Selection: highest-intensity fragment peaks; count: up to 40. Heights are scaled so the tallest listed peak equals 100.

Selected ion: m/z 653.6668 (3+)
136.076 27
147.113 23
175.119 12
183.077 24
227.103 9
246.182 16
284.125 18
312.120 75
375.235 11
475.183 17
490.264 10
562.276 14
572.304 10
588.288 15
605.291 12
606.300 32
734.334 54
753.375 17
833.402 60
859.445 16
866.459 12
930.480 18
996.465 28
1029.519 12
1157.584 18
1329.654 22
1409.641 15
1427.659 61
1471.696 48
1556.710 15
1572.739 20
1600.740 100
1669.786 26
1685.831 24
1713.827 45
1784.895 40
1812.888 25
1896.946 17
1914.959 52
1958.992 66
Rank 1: RGQYTPVGAYLAGDEIVK + a sodium ion in place of a proton (+21.982 Da) (site open) 90%
Source protein: Pyruvate carboxylase (SMACR_05967, A0A8S8ZUM7) | Residues: 74-91 | Taxon: Sordaria macrospora
Peak identities:
136.08,immonium Y
147.11,y1
246.18,y2
588.29,b5-H2O
606.30,b5
753.38,y7
859.45,b8
866.46,y8
930.48,b9
1029.52,y9
1157.58,y11
1471.70,b14
1572.74,a15
1600.74,b15
1685.83,a16
1713.83,b16
1784.90,y17-H2O
1812.89,b17
1958.99,p

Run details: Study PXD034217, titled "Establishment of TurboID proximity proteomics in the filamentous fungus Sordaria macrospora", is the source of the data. Organism of origin: Sordaria macrospora. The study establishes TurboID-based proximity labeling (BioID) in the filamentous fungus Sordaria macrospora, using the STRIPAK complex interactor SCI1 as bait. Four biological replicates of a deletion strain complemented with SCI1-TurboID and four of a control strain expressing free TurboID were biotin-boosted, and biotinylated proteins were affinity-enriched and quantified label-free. Conditions of this sample: material: mycelium; medium: Sordaria Westergaard's medium with 50 nM biotin and 40 mg/L arginine; time: 4 days growth; treatment: biotin boost 10 µM, 30 min; extract: biotin affinity purification (Strep-Tactin). The protease used was trypsin. The experiment used Q Exactive HF as its mass spectrometer. The software merged each recognised isotope cluster into one peak at charge 1.